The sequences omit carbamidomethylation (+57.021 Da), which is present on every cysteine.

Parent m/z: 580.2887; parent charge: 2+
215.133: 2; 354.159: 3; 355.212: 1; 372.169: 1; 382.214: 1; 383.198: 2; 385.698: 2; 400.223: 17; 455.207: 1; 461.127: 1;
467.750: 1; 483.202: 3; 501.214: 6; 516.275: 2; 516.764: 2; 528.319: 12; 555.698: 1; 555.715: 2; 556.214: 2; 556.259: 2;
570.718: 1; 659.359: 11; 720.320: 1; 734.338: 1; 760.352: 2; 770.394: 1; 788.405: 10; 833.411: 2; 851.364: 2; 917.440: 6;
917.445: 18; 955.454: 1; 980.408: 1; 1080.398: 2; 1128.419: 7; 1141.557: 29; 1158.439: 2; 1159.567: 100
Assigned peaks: 400.22 y4, 528.32 y5, 659.36 y6, 788.41 y7, 917.45 y8, 372.17 b3, 501.21 b4, 760.35 b6, 382.21 y4-H2O, 383.20 y4-NH3, 770.39 y7-H2O, 385.70 y7-H2O(2+), 354.16 b3-H2O, 483.20 b4-H2O, 215.13 a2, 1159.57 p
Matches:
1. EIEEMKPAGR - very high, 99%
Monoisotopic mass: 1158.5703 Da; Matched intensity: 73%; Bond coverage: 5 of 9; Order not fixed by the main ion series: E1-I2, P7-R10

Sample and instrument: The peptides result from digestion with trypsin.